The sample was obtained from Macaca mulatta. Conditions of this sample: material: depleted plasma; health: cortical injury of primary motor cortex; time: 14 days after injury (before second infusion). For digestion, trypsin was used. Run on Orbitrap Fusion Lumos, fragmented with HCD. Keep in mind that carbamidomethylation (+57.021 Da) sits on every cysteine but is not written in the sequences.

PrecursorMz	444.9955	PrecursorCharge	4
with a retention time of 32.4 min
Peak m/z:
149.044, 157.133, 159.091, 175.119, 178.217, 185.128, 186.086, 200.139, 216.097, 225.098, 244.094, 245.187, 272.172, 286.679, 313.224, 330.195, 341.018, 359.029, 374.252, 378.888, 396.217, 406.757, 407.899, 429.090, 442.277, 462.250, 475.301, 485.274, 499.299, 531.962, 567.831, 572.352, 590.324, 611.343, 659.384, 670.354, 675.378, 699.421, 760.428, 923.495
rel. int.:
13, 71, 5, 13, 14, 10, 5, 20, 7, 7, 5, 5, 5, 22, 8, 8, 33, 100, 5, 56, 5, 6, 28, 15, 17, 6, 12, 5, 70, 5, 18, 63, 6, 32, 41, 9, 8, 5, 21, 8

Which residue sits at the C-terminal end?
Arginine, written R.

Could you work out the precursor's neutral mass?
The value is 1775.953 Da, the product of (m/z − 1.00728) and 4.

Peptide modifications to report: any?
No modifications to list.

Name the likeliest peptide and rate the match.
AINEKLGQYTSPTAKR
Estimated probability: 99%
Other possibilities: none found

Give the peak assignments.
157.133 a2
175.119 y1
185.128 b2
186.086 internal GQ
200.139 internal AK
216.097 internal NE-CO
244.094 internal NE
286.679 y5^2
330.195 y6^2
374.252 y3
462.250 y8^2
475.301 y4
485.274 internal INEK
572.352 y5
659.384 y6
675.378 y12^2
760.428 y7
923.495 y8

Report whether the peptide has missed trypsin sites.
The missed-cleavage count is 2, with no cut after K5 and K15.